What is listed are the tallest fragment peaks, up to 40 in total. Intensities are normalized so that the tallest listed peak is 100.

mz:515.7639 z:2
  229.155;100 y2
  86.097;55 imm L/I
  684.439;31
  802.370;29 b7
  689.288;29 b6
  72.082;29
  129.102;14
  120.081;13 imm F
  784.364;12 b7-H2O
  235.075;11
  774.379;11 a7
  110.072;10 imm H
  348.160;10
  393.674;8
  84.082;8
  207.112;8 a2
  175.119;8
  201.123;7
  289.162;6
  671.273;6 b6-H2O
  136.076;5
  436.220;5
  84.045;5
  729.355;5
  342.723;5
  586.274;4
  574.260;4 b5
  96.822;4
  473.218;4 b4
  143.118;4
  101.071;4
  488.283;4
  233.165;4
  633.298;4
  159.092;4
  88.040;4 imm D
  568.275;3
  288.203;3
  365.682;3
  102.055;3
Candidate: SFTHTDLPL
Conf.: confident, 98%
Chemical formula: C47H71N11O15
Calculated monoisotopic mass: 1029.5131 Da
Precursor error: +0.1 ppm
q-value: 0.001
Measured neutral mass: 1029.513 Da
Order not fixed by the main ion series: S1-H4, P8-L9

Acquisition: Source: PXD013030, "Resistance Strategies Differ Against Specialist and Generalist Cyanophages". Sample details: organism: Synechococcus; treatment: uninfected. The protein sample was treated with trypsin for digestion. The peptide ions were fragmented by HCD; the mass spectrometer was Q Exactive.